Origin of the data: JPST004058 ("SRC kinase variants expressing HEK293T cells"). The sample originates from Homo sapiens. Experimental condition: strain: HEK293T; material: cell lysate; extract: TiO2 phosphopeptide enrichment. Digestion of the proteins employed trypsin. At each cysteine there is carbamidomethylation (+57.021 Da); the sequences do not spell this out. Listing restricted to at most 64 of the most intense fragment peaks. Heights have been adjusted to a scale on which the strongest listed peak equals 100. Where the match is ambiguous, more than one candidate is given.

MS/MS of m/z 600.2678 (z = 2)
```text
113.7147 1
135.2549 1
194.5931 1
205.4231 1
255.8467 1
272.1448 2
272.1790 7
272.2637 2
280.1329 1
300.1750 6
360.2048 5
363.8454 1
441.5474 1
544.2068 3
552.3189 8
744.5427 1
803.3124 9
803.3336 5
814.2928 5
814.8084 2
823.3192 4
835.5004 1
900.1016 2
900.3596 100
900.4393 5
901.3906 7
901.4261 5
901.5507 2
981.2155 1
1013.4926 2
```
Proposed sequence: WLPY(+79.97)EAGQR (prob. 0.85) or anything else (prob. 0.15)
Calculated mass: 1198.5172 Da; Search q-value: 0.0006; Source protein: Desmoplakin (DSP, P15924)
What each peak is: {"272.18": "a_2+", "300.18": "b_2+", "360.20": "y_3+", "803.31": "y_6+", "900.36": "y_7+"}